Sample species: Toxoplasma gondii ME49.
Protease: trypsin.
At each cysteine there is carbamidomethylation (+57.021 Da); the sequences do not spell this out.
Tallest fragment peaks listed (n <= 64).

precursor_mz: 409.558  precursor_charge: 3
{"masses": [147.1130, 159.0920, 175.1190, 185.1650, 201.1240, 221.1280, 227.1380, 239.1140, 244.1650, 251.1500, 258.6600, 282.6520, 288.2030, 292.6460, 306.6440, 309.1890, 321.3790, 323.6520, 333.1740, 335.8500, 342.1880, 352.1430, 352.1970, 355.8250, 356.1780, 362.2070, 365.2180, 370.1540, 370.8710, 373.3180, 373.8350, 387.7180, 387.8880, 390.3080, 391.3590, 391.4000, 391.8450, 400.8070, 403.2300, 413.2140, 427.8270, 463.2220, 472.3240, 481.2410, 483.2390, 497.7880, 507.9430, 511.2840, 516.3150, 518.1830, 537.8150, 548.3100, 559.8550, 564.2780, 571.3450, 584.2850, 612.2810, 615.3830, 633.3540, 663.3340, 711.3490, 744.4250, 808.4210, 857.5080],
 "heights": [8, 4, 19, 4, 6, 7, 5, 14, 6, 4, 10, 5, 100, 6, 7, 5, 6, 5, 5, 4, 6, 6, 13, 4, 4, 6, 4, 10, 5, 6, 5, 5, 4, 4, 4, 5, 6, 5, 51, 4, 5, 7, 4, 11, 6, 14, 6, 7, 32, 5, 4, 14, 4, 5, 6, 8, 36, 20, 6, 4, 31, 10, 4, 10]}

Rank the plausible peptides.
* MTHLEVIDIR 99%

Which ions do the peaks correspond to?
{"y1": 175.1190, "internal TH": 239.1140, "internal HL": 251.1500, "y4++": 258.6600, "y2": 288.2030, "b5++": 306.6440, "b3-H2O": 352.1430, "internal THL": 352.1970, "b6++": 356.1780, "b3": 370.1540, "y3": 403.2300, "internal THLE": 481.2410, "b4": 483.2390, "y8++": 497.7880, "y4": 516.3150, "y9++": 548.3100, "a5": 584.2850, "b5": 612.2810, "y5": 615.3830, "b6": 711.3490, "y6": 744.4250, "y7": 857.5080}